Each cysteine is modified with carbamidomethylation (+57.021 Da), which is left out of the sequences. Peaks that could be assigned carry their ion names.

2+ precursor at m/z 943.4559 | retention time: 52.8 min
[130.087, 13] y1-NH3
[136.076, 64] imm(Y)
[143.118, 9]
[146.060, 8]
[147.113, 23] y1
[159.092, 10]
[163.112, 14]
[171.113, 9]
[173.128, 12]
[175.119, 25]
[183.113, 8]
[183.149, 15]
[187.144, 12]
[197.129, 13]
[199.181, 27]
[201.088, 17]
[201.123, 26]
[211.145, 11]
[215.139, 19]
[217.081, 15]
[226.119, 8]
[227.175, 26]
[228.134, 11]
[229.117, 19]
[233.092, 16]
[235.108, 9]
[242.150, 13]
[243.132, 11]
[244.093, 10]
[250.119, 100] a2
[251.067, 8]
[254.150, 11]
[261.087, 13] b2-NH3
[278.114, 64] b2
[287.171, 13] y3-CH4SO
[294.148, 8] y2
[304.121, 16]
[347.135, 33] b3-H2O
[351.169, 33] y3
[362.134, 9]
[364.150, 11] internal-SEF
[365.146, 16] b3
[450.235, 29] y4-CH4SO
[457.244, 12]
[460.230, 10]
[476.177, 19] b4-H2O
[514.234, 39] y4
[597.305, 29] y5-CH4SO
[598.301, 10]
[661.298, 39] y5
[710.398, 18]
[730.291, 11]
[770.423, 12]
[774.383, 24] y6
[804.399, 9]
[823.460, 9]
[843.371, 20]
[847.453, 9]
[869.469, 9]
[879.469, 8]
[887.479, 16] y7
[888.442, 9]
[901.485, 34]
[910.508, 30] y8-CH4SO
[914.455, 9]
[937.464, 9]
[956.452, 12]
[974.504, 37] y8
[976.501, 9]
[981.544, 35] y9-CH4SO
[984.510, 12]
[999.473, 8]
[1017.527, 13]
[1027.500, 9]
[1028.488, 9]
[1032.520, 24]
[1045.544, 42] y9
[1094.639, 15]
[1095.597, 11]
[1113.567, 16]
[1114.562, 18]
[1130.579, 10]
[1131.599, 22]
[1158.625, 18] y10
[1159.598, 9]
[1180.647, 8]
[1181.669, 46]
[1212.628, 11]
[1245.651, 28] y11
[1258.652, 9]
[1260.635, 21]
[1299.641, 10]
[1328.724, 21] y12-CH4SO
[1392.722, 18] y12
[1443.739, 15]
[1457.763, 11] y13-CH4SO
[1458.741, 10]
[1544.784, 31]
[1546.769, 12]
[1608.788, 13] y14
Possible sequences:
  NYSEFSLASLLFYGM[+15.9949]K, 99%
Modifications: oxidation on M15
Elemental formula: C88H128N18O26S
Theoretical neutral mass: 1884.8968 Da
Error: +0.2 ppm
Bond coverage: 14 of 15
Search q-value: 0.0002
Neutral mass: 1884.897 Da
Residues whose order the peaks leave open: N1-Y2

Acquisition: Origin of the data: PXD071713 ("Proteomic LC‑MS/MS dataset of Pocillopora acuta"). The origin of the sample is Pocillopora acuta. Sample conditions: material: whole larvae (pool of 10); time: stage 4 settler. Enzymatic digestion was performed using trypsin. Acquisition details: instrument Q Exactive HF, fragmentation HCD.